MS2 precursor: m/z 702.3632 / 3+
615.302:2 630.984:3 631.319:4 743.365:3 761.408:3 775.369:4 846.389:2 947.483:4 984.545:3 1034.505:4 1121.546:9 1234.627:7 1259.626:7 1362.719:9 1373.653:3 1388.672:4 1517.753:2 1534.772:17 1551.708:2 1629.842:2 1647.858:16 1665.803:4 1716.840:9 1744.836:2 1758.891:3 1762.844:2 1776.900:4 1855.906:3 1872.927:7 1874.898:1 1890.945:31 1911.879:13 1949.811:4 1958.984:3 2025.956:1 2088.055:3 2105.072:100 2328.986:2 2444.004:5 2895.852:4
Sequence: TLNELGDKISSGEKEDIEK (confidence 99%)
Mods: none | Molecular formula: C88H149N23O36 | Cleavages seen: 12 of 18 | Order taken from the database: T1-L2, G6-D7, G12-E13, K14-D16, I17-E18
Ion assignments:
- y5-H2O, 615.302
- y17 3+, 630.984
- y17 3+ isotope, 631.319
- b7, 743.365
- y6, 761.408
- y8, 947.483
- b9, 984.545
- y9, 1034.505
- y10, 1121.546
- y11, 1234.627
- y12, 1362.719
- y14-NH3, 1517.753
- y14, 1534.772
- y15-H2O, 1629.842
- y15, 1647.858
- b16, 1716.840
- y16-H2O, 1758.891
- y16, 1776.900
- y17-H2O, 1872.927
- y17, 1890.945
- b18, 1958.984
- precursor, 2105.072

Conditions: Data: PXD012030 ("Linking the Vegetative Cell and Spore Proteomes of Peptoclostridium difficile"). Taxon: Clostridioides difficile 630. The sample: strain: 630; method: 15N metabolic labelling; ZIC-HILIC fractionation; nanoLC FT-ICR MS/MS. Digestion protease: trypsin.